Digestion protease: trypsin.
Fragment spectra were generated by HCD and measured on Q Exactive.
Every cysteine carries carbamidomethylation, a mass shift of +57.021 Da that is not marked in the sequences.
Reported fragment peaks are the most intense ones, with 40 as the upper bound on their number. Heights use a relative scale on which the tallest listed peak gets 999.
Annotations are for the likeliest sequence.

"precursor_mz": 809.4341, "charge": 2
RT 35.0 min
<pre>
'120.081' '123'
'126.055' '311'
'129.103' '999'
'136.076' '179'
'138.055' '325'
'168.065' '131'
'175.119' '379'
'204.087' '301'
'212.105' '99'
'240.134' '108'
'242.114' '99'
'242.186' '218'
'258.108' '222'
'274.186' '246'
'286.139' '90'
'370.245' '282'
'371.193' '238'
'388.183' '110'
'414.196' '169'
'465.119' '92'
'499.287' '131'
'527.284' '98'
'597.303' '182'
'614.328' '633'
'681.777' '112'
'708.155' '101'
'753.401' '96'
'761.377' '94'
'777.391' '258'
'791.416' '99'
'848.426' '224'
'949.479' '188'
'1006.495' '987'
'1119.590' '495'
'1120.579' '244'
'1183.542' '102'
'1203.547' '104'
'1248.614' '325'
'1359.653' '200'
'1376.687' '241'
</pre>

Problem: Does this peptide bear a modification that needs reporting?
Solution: Negative.

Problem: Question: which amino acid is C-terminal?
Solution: R = arginine.

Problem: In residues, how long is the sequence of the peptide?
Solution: The peptide is 15 residues long.

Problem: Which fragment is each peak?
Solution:
175.119,y1
274.186,y2
614.328,y6
777.391,y7
848.426,y8
949.479,y9
1006.495,y10
1119.590,y11
1248.614,y12
1376.687,y13
242.186,b2
370.245,b3
499.287,b4
597.303,y6-NH3
1359.653,y13-NH3
753.401,b7-NH3
258.108,QE internal
286.139,GEV internal
371.193,QEI internal
136.076,Imm-Y

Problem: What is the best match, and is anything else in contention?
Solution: IKQEIGTAYPGGEVR (prob. 99%)

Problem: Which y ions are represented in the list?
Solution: y1, y2, y6, y7, y8, y9, y10, y11, y12 and y13.

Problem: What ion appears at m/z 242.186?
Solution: m/z 242.186 is b2: the first 2 residues (IK), charge 1+.

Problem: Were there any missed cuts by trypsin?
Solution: 1 left uncut: after K2.

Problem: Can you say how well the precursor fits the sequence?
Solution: Theoretical m/z = 809.4334, thus error = +0.9 ppm.